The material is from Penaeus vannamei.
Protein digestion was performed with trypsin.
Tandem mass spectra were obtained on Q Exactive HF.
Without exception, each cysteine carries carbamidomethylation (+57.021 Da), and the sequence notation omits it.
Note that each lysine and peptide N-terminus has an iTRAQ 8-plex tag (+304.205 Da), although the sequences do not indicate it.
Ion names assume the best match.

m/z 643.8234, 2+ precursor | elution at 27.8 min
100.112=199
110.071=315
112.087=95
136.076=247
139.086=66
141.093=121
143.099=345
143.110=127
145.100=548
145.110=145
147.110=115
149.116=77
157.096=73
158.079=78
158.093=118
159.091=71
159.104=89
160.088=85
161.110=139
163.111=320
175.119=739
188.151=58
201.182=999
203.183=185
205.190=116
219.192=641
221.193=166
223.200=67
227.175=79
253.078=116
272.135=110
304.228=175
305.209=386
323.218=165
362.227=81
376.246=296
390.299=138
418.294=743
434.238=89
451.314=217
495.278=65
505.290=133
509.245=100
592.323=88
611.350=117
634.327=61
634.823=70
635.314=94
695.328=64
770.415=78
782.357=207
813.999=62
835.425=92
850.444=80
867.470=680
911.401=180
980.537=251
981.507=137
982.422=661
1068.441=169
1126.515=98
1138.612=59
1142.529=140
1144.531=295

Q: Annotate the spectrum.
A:
175.119	y1 +R
509.245	y4 +GYN
695.328	y5 +W
782.357	y6 +S
911.401	y7 +E
376.246	b1 +A
505.290	b2 +E
592.323	b3 +S
835.425	b5 +WG
158.093	y1-NH3
272.135	y2-NH3
634.823	parent-H2O(2+)
635.314	parent-NH3(2+)
112.087	imm. R-NH3
136.076	imm. Y
159.091	imm. W

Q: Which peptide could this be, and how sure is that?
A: AESWGYNR
Estimated probability: 99%
Could also be: none in contention

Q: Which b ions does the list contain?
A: b1, b2, b3 and b5.